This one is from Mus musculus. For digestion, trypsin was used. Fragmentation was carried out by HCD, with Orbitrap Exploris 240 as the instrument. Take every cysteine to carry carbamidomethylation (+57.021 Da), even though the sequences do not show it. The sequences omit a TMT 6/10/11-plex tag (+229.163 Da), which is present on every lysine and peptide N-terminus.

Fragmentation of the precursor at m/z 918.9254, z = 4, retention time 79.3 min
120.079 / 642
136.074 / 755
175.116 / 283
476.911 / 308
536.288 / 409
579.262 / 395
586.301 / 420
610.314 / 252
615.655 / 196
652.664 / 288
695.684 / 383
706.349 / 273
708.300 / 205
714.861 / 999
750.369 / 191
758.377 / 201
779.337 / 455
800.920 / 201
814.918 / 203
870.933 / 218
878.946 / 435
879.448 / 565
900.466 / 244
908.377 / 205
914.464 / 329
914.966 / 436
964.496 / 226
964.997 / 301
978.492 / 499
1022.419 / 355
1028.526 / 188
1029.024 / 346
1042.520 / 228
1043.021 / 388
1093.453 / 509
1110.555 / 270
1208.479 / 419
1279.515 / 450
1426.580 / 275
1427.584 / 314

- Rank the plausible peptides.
  ASQRRQDLEDSLQAQQYFADANEAESWMR
Confidence: 99%

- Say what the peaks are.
  y1+ +R at 175.116, y4+ +SWM at 579.262, y5+ +E at 708.300, y6+ +A at 779.337, y7+ +E at 908.377, y8+ +N at 1022.419, y9+ +A at 1093.453, y10+ +D at 1208.479, y11+ +A at 1279.515, y12+ +F at 1426.580, b7++ at 536.288, b10++ +LED at 714.861, b10+++ at 476.911, b11++ +S at 758.377, b12++ +L at 814.918, b13++ +Q at 878.946, b13+++ at 586.301, b14++ +A at 914.464, b15++ +Q at 978.492, b15+++ at 652.664, b16++ +Q at 1042.520, b10-NH3++ at 706.349, immonium F at 120.079, immonium Y at 136.074, b13++ isotope at 879.448, b14++ isotope at 914.966, b16++ isotope at 1043.021, y12+ isotope at 1427.584

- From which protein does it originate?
  Spectrin alpha chain, non-erythrocytic 1 (Sptan1, P16546), residues 879 to 907.

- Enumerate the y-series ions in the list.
  y1, y4, y5, y6, y7, y8, y9, y10, y11 and y12.

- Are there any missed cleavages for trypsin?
  Yes; the enzyme missed 2, after R4 and R5.

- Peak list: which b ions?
  b7, b10, b11, b12, b13, b14, b15 and b16.